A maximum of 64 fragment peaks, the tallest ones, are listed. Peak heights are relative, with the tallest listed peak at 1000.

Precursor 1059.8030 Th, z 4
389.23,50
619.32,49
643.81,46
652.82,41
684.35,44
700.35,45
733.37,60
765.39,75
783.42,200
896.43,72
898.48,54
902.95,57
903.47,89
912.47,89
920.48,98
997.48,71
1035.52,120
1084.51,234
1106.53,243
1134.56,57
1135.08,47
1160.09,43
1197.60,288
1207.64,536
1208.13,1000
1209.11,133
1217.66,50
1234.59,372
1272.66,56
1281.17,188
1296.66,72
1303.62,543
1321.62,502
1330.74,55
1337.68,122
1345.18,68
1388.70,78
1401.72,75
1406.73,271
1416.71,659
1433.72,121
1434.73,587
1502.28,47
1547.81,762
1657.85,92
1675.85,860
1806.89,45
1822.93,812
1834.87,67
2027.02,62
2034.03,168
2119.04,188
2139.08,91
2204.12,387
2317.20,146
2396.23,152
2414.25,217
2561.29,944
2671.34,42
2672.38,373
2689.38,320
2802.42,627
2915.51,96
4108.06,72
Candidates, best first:
1. KPTDELVHDAQSIIQFPIGLAQSGKEHVLSTYNTELEK: firm, 99%
Modifications: none; Elemental formula: C188H299N49O62; Share of listed intensity explained: 92%; Bond coverage: 25 of 37; From protein: CAP20 protein (SMACR_08248, A0A8S8ZSI2); Residues: 105-142; Protein's organism: Sordaria macrospora; Measured neutral mass: 4235.183 Da; Residues the ladder does not order: T3-L6, G19-L20, A21-E26, T34-E35, L36-K38
Identified fragments:
389.23,50 [y3]
619.32,49 [y5]
643.81,46 [?]
652.82,41 [b12-NH3 2+]
684.35,44 [b6]
700.35,45 [?]
733.37,60 [y6]
765.39,75 [b14-H2O 2+]
783.42,200 [b7]
896.43,72 [y7]
898.48,54 [?]
902.95,57 [b16-H2O 2+]
903.47,89 [b8-NH3]
912.47,89 [?]
920.48,98 [b8]
997.48,71 [y8]
1035.52,120 [b9]
1084.51,234 [y9]
1106.53,243 [b10]
1134.56,57 [?]
1135.08,47 [?]
1160.09,43 [?]
1197.60,288 [y10]
1207.64,536 [y22 2+]
1208.13,1000 [y22 2+ 13C]
1209.11,133 [?]
1217.66,50 [?]
1234.59,372 [b11]
1272.66,56 [y23-NH3 2+]
1281.17,188 [y23 2+]
1296.66,72 [y11]
1303.62,543 [b12-H2O]
1321.62,502 [b12]
1330.74,55 [?]
1337.68,122 [y36 3+]
1345.18,68 [y24 2+]
1388.70,78 [?]
1401.72,75 [y25 2+]
1406.73,271 [a13]
1416.71,659 [b13-H2O]
1433.72,121 [y12]
1434.73,587 [b13]
1502.28,47 [?]
1547.81,762 [b14]
1657.85,92 [b15-H2O]
1675.85,860 [b15]
1806.89,45 [?]
1822.93,812 [b16]
1834.87,67 [?]
2027.02,62 [?]
2034.03,168 [y18]
2119.04,188 [?]
2139.08,91 [?]
2204.12,387 [y20]
2317.20,146 [y21]
2396.23,152 [y22-H2O]
2414.25,217 [y22]
2561.29,944 [y23]
2671.34,42 [y24-H2O]
2672.38,373 [y24-NH3]
2689.38,320 [y24]
2802.42,627 [y25]
2915.51,96 [y26]
4108.06,72 [y37]

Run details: The sample was taken from Sordaria macrospora. Experimental condition: strain: R19027 (wild type); genotype: wild type; genome: PRJNA391581; material: mycelium; time: 7 days; medium: BMM liquid medium; method: trypsin digestion, pH 8. Proteins were subjected to digestion with trypsin.